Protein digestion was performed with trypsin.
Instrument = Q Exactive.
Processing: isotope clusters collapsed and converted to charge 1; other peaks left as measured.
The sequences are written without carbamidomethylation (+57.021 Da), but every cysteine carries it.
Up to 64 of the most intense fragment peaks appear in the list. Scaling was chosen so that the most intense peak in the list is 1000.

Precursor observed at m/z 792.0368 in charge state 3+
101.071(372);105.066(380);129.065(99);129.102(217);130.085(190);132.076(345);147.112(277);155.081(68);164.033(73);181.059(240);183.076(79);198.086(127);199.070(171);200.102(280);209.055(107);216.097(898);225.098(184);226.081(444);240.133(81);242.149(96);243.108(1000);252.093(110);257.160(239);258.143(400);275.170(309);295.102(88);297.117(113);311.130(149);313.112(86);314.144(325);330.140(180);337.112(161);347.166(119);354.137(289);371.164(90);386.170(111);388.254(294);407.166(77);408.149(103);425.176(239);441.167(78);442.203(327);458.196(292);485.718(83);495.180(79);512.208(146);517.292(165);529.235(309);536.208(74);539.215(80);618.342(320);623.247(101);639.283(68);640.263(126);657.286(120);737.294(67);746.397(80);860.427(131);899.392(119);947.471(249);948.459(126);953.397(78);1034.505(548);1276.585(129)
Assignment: SQNQAQNQAQNQSSNQTEIQK
Confidence in the match: 99%
Molecular formula: C92H152N34O40 | Backbone bonds with an ion: 14 of 20 | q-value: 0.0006
Marked peaks:
- y1, 147.112
- y2, 275.170
- y3, 388.254
- y4, 517.292
- y5, 618.342
- y6, 746.397
- y8, 947.471
- y9, 1034.505
- b2, 216.097
- b3, 330.140
- b4, 458.196
- b5, 529.235
- b6, 657.286
- b8, 899.392
- y1-H2O, 129.102
- y1-NH3, 130.085
- y2-H2O, 257.160
- y2-NH3, 258.143
- b2-H2O, 198.086
- b2-NH3, 199.070
- b3-NH3, 313.112
- b4-NH3, 441.167
- b5-NH3, 512.208
- b6-H2O, 639.283
- b6-NH3, 640.263
- b9-NH3, 953.397
- internal-QA, 200.102
- internal-IQ, 242.149
- internal-QN, 243.108
- internal-NQA, 314.144
- internal-QNQ, 371.164
- internal-QNQA, 442.203
- imm Q, 101.071